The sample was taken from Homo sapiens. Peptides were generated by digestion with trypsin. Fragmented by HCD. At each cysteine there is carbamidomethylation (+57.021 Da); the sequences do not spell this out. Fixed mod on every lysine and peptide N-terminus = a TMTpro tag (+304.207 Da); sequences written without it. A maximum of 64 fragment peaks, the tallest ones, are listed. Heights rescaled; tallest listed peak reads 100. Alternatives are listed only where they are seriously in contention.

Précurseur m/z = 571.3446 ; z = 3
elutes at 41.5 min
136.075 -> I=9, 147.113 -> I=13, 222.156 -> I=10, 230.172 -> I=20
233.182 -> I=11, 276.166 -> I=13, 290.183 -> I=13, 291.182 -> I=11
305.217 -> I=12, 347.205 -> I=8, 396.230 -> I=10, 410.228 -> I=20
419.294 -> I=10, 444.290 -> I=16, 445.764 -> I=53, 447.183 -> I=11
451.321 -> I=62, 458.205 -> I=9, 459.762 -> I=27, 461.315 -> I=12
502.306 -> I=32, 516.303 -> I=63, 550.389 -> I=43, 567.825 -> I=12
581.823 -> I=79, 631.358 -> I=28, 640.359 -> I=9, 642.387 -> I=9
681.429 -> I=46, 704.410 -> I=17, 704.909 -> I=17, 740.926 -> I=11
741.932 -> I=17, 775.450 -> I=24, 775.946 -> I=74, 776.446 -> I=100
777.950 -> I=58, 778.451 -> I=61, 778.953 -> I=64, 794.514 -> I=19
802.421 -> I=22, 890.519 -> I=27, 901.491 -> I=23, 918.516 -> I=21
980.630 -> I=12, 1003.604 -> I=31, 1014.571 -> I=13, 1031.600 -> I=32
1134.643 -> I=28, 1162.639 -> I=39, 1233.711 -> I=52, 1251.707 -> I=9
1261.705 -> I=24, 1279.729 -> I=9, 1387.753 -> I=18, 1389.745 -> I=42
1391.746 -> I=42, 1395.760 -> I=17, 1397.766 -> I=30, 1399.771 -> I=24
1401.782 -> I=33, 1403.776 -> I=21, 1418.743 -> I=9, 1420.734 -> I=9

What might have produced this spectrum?
RPTCVIMVK
Probability correct: 99%
Close rivals: none

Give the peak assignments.
581.82 (b7^2), 516.30 (b6^2), 451.32 (y1), 1233.71 (y8-H2O), 681.43 (y3), 550.39 (y2), 1162.64 (b7), 1031.60 (b6), 1003.60 (a6), 631.36 (b8^2), 1134.64 (a7), 890.52 (a5), 459.76 (b5^2), 1261.71 (b8), 901.49 (b5-NH3), 802.42 (b4-NH3), 918.52 (b5), 410.23 (b4^2), 794.51 (y4), 1014.57 (b6-NH3), 461.32 (b1), 305.22 (cleaved tag), 1251.71 (y8), 642.39 (b3-NH3), 458.21 (int. PTCV)

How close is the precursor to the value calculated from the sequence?
The calculated value is m/z 571.3451, and the resulting error is -0.8 ppm.

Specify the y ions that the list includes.
y1, y2, y3, y4 and y8.